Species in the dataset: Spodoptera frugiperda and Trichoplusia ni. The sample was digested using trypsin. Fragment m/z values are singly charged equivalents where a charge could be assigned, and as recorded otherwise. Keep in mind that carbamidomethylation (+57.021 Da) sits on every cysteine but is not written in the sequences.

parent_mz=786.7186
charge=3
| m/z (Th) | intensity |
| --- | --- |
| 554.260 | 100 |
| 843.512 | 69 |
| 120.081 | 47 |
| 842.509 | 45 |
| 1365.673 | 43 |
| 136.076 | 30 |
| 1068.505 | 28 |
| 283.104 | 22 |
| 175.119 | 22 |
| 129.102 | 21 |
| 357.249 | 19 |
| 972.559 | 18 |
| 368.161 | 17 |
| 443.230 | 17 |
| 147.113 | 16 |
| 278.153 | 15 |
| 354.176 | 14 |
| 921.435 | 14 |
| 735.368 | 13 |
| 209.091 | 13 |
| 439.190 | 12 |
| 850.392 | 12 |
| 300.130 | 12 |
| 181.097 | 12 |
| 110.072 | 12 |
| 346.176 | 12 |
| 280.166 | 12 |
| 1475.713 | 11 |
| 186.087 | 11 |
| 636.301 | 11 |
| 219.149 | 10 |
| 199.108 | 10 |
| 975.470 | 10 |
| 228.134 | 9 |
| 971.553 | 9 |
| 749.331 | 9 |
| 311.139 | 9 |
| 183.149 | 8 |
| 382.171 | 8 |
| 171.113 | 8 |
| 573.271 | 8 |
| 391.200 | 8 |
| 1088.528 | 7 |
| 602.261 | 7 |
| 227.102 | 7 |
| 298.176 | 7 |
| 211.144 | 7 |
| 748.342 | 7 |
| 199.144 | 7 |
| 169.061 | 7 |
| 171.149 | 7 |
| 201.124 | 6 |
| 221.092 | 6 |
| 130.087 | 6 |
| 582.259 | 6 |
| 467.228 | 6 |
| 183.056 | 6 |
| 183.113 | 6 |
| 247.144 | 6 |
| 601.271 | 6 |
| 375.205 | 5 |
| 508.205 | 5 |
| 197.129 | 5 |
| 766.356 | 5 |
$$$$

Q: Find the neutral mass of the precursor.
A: Neutral mass = 3 × (m/z − 1.00728) = 2357.134 Da.

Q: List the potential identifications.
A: QGNVGYFVQPTVFADVKDDMK
Match confidence: 99%

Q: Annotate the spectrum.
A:
m/z 120.081: imm. F
m/z 1365.673: y12
m/z 136.076: imm. Y
m/z 1068.505: y9
m/z 283.104: b3-NH3
m/z 129.102: y1-H2O
m/z 368.161: internal GYF
m/z 147.113: y1
m/z 278.153: y2
m/z 921.435: y8
m/z 735.368: y6
m/z 439.190: b5-NH3
m/z 850.392: y7
m/z 300.130: b3
m/z 280.166: internal PTV-H2O
m/z 1475.713: y13-H2O
m/z 186.087: b2
m/z 636.301: y5
m/z 975.470: b9-H2O
m/z 749.331: b7-NH3
m/z 382.171: b4-NH3
m/z 602.261: b6-NH3
m/z 298.176: internal PTV
m/z 748.342: b7-H2O
m/z 169.061: b2-NH3
m/z 130.087: y1-NH3
m/z 467.228: internal VGYF
m/z 601.271: b6-H2O
m/z 375.205: internal FVQ
m/z 508.205: y4
m/z 766.356: b7

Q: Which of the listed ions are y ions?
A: y1, y2, y4, y5, y6, y7, y8, y9 and y12.

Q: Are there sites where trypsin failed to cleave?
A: Cleavage was missed after K17, for a total of 1.

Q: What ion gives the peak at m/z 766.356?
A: mz=766.356; ion=b7; description=the first 7 residues (QGNVGYF), charge 1+

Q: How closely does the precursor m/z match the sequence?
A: The theoretical m/z is 786.7193, which gives an error of -0.9 ppm.